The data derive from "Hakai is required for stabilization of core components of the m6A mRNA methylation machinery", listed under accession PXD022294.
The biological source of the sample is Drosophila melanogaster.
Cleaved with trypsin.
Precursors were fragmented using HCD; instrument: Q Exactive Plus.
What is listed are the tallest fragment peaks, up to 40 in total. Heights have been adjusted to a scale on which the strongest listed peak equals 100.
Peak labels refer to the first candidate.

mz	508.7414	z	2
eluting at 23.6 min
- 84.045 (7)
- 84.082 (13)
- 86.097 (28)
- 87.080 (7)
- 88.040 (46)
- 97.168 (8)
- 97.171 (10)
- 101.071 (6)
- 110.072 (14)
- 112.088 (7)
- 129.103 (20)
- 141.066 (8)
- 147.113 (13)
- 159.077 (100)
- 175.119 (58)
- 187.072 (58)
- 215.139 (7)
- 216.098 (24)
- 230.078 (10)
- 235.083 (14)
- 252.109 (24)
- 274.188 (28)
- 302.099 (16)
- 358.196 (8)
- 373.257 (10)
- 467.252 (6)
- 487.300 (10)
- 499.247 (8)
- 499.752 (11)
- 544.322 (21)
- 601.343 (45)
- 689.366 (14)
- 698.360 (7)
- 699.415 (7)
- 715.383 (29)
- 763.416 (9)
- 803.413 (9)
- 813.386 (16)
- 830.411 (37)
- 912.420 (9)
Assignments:
a_1	88.040
imm(R-NH3)	112.088
a_2	159.077
y_1	175.119
b_2	187.072
internal DN	230.078
y_2	274.188
b_3	302.099
y_7^2+	358.196
y_3	373.257
y_4	487.300
y_5	544.322
y_6	601.343
y_7-NH3	698.360
y_7	715.383
y_8-NH3	813.386
y_8	830.411
Call: DADNGGNVVR
Confidence: high
Other contenders: none
Modifications: none
Precursor error: -0.0 ppm
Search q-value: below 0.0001
Organism: Drosophila melanogaster
Observed mass: 1015.468 Da